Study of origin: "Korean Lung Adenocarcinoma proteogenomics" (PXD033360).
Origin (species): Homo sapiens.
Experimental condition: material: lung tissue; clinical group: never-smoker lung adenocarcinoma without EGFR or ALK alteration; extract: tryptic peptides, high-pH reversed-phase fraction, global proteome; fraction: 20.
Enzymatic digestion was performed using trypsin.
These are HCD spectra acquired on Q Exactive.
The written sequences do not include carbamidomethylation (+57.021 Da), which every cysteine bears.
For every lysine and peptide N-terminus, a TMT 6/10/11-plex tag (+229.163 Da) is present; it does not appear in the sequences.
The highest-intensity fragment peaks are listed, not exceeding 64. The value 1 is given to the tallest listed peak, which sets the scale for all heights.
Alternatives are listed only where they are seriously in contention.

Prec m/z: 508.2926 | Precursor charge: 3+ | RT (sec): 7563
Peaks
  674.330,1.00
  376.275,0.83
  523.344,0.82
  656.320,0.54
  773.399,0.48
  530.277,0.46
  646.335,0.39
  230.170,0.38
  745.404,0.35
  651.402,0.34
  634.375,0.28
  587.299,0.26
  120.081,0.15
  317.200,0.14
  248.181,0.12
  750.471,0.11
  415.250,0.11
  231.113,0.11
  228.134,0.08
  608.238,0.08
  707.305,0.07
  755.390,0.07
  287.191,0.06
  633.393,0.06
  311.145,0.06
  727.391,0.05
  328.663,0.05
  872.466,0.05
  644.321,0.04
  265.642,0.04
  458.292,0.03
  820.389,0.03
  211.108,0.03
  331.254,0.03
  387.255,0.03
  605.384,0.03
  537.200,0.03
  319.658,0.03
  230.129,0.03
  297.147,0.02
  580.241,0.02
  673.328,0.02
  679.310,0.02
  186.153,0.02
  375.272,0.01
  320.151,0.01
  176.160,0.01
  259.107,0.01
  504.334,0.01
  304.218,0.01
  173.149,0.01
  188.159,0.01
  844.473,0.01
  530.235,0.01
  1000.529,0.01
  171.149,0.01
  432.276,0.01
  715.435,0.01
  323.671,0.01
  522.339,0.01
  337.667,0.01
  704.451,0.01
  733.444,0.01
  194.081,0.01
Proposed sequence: GQDGSVVQFK, 99%
Modified residues: only the fixed ones
Elemental formula: C62[13C]8H113N15[15N]2O20
Calculated mass: 1521.8557 Da
Mass error: +0.2 ppm
Share of listed intensity explained: 84%
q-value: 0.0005
Measured neutral mass: 1521.856 Da
Specificity: one end was not made by the enzyme
Residues whose order the peaks leave open: none
Labelled peaks:
y1	376.275
y2	523.344
y3	651.402
y4	750.471
b1	287.191
b2	415.250
b3	530.277
b4	587.299
b5	674.330
b6	773.399
b7	872.466
b8	1000.529
y3-H2O	633.393
y3-NH3	634.375
y4-NH3	733.444
b5-H2O	656.320
b6-H2O	755.390
a2	387.255
a5	646.335
a6	745.404
a7	844.473
internal VQ	228.134
imm. F	120.081
cleaved tag	230.170